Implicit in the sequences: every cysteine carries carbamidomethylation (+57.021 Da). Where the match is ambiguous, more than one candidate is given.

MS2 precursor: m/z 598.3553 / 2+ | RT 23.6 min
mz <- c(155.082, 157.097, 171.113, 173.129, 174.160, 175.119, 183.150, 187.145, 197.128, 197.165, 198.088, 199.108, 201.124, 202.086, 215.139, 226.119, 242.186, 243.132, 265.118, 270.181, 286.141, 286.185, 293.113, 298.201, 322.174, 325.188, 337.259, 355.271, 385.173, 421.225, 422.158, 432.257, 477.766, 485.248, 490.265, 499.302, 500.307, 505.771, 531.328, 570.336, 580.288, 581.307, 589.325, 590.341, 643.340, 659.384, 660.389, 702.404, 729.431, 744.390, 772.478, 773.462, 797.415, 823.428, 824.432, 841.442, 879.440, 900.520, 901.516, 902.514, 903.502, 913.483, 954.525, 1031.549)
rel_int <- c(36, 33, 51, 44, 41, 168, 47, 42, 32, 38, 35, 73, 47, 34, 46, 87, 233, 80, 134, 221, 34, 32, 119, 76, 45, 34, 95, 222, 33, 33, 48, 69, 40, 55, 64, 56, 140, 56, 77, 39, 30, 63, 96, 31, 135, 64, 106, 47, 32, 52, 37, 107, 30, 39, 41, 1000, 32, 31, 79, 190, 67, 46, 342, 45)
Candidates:
  LKLPTPELER - 99%
Modifications: none
Error: -1.0 ppm
Intensity explained: 48%
Ions assigned:
841.442 y7+
954.525 y8+
242.186 b2+
355.271 b3+
175.119 y1+
643.340 y5+
337.259 b3-H2O+
243.132 int. EL
199.108 int. PT
744.390 y6+
171.113 int. PT-CO
215.139 int. EL-CO
322.174 y5++
824.432 y7-H2O+ isotope
477.766 y8++
823.428 y7-H2O+
421.225 y7++
Further peaks fit a co-eluting peptide: YEELQVTVGR [z=2] - b2+ 293.113, b3+ 422.158, y4+ 432.257, y5+ 531.328, y6+ 659.384, y8+ 901.516

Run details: The sample was sourced from Nicotiana benthamiana. The sample: material: leaf; treatment: biotin labelling; extract: streptavidin enrichment of biotinylated proteins. The peptides result from digestion with trypsin. Mass spectrometer Q Exactive, fragmentation HCD.